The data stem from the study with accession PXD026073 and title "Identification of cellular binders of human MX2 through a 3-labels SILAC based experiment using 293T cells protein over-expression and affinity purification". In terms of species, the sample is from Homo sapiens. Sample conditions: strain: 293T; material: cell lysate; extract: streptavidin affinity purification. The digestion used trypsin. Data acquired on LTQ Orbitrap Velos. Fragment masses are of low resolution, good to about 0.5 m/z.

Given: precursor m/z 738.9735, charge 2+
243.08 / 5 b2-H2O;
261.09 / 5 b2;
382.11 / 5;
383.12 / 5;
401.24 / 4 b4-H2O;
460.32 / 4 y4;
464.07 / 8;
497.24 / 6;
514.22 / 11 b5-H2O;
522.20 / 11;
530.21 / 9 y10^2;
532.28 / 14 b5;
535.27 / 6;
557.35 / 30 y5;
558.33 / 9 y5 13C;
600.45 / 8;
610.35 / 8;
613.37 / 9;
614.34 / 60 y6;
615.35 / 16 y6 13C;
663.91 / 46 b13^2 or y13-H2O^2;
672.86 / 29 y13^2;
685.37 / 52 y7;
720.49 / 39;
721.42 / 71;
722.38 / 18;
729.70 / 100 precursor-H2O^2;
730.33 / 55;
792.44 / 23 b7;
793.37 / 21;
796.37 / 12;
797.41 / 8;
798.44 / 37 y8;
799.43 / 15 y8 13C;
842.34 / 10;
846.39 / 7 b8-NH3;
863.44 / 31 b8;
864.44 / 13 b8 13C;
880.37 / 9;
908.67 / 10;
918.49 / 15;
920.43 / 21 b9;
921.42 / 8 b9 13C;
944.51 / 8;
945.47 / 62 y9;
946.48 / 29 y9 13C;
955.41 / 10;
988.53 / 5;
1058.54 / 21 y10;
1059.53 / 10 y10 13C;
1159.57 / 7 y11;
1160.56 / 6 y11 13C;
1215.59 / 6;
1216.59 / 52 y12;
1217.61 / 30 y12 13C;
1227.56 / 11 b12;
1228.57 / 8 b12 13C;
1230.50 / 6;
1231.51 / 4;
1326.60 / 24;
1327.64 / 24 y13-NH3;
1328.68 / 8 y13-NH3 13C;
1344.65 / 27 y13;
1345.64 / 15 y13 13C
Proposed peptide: K[Label:2H(4)]QGTIFLAGPPLVK[Label:2H(4)] - 0.99
Elemental formula: C70H109[2H]8N17O17
Calculated monoisotopic mass: 1475.9315 Da
Matched intensity: 68%
Cleavages seen: 11 of 13
From protein: Methylcrotonoyl-CoA carboxylase beta chain, mitochondrial (MCCC2, Q9HCC0)
Location: 235-248
Species: Homo sapiens